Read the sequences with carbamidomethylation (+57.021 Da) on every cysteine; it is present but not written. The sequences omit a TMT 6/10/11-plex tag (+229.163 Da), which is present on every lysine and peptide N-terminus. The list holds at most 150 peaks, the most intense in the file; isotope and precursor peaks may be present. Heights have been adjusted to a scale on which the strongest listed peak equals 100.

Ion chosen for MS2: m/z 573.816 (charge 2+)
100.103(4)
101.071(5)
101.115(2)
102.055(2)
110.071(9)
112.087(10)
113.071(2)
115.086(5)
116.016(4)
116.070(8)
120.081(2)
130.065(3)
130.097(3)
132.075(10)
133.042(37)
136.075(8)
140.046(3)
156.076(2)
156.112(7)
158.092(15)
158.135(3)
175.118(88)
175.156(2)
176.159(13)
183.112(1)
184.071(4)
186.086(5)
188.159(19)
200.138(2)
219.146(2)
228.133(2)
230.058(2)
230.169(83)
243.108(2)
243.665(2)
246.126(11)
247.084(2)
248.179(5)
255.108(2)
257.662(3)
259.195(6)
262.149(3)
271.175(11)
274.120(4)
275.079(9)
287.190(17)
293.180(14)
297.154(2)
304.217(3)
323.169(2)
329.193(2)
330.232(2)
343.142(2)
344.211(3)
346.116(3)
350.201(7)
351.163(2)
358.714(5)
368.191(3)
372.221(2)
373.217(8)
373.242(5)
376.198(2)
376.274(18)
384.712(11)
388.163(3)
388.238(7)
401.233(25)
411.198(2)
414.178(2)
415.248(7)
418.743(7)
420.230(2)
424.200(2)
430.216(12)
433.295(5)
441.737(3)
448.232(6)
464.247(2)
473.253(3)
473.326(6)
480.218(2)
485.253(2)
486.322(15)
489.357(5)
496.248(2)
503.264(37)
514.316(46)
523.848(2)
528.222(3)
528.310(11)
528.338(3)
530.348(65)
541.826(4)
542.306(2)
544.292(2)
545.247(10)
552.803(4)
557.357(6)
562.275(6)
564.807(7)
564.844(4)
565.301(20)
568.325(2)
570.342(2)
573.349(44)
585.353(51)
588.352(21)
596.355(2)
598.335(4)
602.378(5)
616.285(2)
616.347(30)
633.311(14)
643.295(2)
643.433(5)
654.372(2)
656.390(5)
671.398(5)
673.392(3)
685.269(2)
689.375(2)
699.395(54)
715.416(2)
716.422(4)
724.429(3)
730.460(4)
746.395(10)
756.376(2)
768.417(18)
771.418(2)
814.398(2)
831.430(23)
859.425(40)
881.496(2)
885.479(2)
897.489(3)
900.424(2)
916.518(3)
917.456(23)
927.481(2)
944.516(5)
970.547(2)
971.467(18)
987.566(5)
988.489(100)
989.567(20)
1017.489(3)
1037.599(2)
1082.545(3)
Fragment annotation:
175.118,y(1) +R
448.232,y(3) +CI
562.275,y(4) +N
633.311,y(5) +A
746.395,y(6) +L
287.190,b(1) +G
401.233,b(2) +N
514.316,b(3) +L
585.353,b(4) +A
699.395,b(5) +N
859.425,b(6) +C
158.092,y(1)-NH3
271.175,y(2)-NH3
545.247,y(4)-NH3
616.285,y(5)-NH3
568.325,b(4)-NH3
259.195,a(1)
373.242,a(2)
486.322,a(3)
557.357,a(4)
671.398,a(5)
831.430,a(6)
564.807,parent-H2O²⁺
565.301,parent-NH3²⁺
346.116,int. ANC
388.163,int. NCI
112.087,imm(R-NH3)
133.042,imm(C(cam))
230.169,tag ion
What it could be:
1. GNLANCIR	99%
Modified residues: only the fixed ones
Theoretical neutral mass: 1145.6178 Da
Explained intensity: 43%
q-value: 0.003
Residues the ladder does not order: none

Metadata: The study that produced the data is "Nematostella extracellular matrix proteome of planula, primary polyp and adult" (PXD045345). Derived from Nematostella vectensis. Digestion was done with trypsin. Note that the instrument was Q Exactive.